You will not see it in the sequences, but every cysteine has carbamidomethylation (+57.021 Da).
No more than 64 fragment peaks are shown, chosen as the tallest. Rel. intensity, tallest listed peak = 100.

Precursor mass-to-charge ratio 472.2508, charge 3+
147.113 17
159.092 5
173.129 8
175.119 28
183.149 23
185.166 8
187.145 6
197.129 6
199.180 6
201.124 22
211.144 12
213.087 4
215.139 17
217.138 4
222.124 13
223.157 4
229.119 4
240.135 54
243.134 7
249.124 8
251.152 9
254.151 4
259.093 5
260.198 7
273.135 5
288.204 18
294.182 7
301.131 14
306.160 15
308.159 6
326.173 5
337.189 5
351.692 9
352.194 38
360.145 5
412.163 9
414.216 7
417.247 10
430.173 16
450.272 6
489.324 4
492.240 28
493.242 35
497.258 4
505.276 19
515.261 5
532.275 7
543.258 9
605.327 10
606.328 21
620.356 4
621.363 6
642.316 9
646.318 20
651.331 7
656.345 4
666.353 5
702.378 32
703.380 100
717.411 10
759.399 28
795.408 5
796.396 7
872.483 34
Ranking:
  IEYHLLNDEIR 0.99
PTMs: none
Formula: C63H99N17O20
Matched intensity: 29%
Bonds covered: 10 of 10
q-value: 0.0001
Precursor neutral mass: 1413.731 Da
Matched peaks:
- 175.119: y1+
- 288.204: y2+
- 417.247: y3+
- 532.275: y4+
- 646.318: y5+
- 759.399: y6+
- 872.483: y7+
- 505.276: y8++
- 337.189: y8+++
- 651.331: y10++
- 243.134: b2+
- 543.258: b4+
- 656.345: b5+
- 215.139: a2+
- 515.261: a4+
- 412.163: int. EYH-H2O
- 414.216: int. YHL
- 430.173: int. EYH

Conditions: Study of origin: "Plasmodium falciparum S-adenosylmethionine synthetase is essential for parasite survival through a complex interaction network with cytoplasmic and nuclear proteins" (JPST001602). Conditions of this sample: organism: Plasmodium falciparum; strain: NF54; extract: streptavidin pull-down of biotinylated proteins; method: nanoLC-MS/MS Orbitrap Exploris 480 DDA positive mode. Digestion enzyme: trypsin. MS2 fragmentation method: HCD.